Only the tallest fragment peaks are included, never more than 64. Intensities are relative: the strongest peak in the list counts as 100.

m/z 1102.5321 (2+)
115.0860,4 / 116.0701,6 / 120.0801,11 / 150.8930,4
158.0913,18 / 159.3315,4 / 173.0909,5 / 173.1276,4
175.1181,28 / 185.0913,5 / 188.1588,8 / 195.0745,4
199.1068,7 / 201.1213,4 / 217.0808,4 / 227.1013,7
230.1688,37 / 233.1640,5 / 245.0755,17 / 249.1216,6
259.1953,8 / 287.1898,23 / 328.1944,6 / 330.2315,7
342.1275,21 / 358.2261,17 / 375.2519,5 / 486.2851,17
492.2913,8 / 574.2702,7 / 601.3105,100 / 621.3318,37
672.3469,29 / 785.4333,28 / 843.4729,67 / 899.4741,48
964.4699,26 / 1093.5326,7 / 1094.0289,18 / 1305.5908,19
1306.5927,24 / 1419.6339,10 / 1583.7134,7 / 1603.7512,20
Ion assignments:
- 175.1181: y1
- 492.2913: y4
- 621.3318: y5
- 964.4699: y8
- 1305.5908: y11
- 1419.6339: y12
- 1603.7512: y14
- 287.1898: b1
- 358.2261: b2
- 486.2851: b3
- 601.3105: b4
- 672.3469: b5
- 785.4333: b6
- 899.4741: b7
- 158.0913: y1-NH3
- 328.1944: y3-NH3
- 259.1953: a1
- 330.2315: a2
- 1093.5326: precursor-H2O++
- 1094.0289: precursor-NH3++
- 199.1068: int. PE-CO
- 217.0808: int. ED-CO
- 227.1013: int. PE
- 245.0755: int. ED
- 342.1275: int. PED
- 120.0801: imm. F
- 230.1688: whole tag
- 1306.5927: y11 M+1
Best hit: (+229.16)-GAQDALNPEDEVDEFLGR
Certainty: 0.99
Calculated monoisotopic mass: 2203.0596 Da
Explained intensity: 81%
Cleavages seen: 11 of 17

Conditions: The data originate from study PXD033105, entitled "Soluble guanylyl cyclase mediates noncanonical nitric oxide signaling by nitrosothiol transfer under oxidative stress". Organisms in this study: Mus musculus and Rattus norvegicus. Protease used: trypsin. The peptides were measured on Q Exactive HF.